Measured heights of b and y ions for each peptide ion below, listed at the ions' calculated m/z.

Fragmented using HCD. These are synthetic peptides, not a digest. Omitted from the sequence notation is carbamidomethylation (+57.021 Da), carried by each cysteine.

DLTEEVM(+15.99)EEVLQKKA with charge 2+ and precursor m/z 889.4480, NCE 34
1. mz[218.150]=6680 = y2
2. mz[229.118]=10000 = b2
3. mz[330.166]=5073 = b3
4. mz[346.245]=6382 = y3
5. mz[459.209]=3059 = b4
6. mz[474.303]=3357 = y4
7. mz[546.292]=690 = y9++
8. mz[587.388]=4958 = y5
9. mz[588.251]=3774 = b5
10. mz[595.826]=557 = y10++
11. mz[660.347]=862 = y11++
12. mz[686.456]=2319 = y6
13. mz[687.320]=1506 = b6
14. mz[724.869]=721 = y12++
15. mz[775.393]=1497 = y13++
16. mz[815.499]=1632 = y7
17. mz[831.935]=239 = y14++
18. mz[834.355]=601 = b7
19. mz[944.541]=2222 = y8
20. mz[963.398]=750 = b8
21. mz[1091.577]=2983 = y9
22. mz[1190.645]=1927 = y10
23. mz[1319.688]=1011 = y11
24. mz[1448.730]=265 = y12

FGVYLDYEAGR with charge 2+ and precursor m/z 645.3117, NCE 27
1. mz[175.119]=203 = y1
2. mz[205.097]=4492 = b2
3. mz[232.140]=512 = y2
4. mz[298.145]=15 = y5++
5. mz[303.178]=1122 = y3
6. mz[304.166]=5171 = b3
7. mz[412.201]=112 = y7++
8. mz[432.220]=1168 = y4
9. mz[467.229]=1169 = b4
10. mz[493.733]=734 = y8++
11. mz[543.267]=453 = y9++
12. mz[571.777]=54 = y10++
13. mz[580.313]=637 = b5
14. mz[595.283]=3313 = y5
15. mz[695.340]=397 = b6
16. mz[710.310]=9351 = y6
17. mz[823.394]=8613 = y7
18. mz[858.403]=76 = b7
19. mz[986.458]=10000 = y8
20. mz[987.446]=4343 = b8
21. mz[1058.483]=36 = b9
22. mz[1085.526]=917 = y9
23. mz[1142.548]=1372 = y10

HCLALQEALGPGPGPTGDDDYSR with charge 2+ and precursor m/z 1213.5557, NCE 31
1. mz[175.119]=1372 = y1
2. mz[262.151]=734 = y2
3. mz[298.097]=8081 = b2
4. mz[411.181]=3274 = b3
5. mz[425.214]=5015 = y3
6. mz[482.218]=6157 = b4
7. mz[540.241]=3066 = y4
8. mz[595.302]=5137 = b5
9. mz[655.268]=4060 = y5
10. mz[723.361]=3740 = b6
11. mz[827.317]=1133 = y7
12. mz[852.403]=4058 = b7
13. mz[923.440]=4880 = b8
14. mz[1025.417]=1637 = y9
15. mz[1036.524]=6255 = b9
16. mz[1082.438]=915 = y10
17. mz[1093.546]=4573 = b10
18. mz[1179.491]=3159 = y11
19. mz[1236.513]=1592 = y12
20. mz[1247.620]=1188 = b12
21. mz[1333.566]=8652 = y13
22. mz[1390.587]=10000 = y14
23. mz[1503.671]=3044 = y15
24. mz[1574.708]=2942 = y16
25. mz[1703.751]=1650 = y17
26. mz[1831.809]=1114 = y18
27. mz[1944.893]=745 = y19

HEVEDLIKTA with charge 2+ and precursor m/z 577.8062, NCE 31
1. mz[191.103]=2330 = y2
2. mz[267.109]=4231 = b2
3. mz[319.198]=5088 = y3
4. mz[533.282]=2883 = b9++
5. mz[610.247]=4683 = b5
6. mz[723.331]=10000 = b6
7. mz[836.415]=8125 = b7

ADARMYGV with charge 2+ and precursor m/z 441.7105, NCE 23
1. mz[118.086]=3687 = y1
2. mz[175.108]=7397 = y2
3. mz[187.071]=2825 = b2
4. mz[258.108]=211 = b3
5. mz[273.129]=111 = b5++
6. mz[338.171]=1202 = y3
7. mz[354.660]=219 = b6++
8. mz[383.171]=974 = b7++
9. mz[406.192]=284 = y7++
10. mz[414.210]=842 = b4
11. mz[469.212]=257 = y4
12. mz[545.250]=2527 = b5
13. mz[625.313]=1321 = y5
14. mz[696.350]=7920 = y6
15. mz[708.313]=10000 = b6
16. mz[765.335]=9194 = b7
17. mz[811.377]=4302 = y7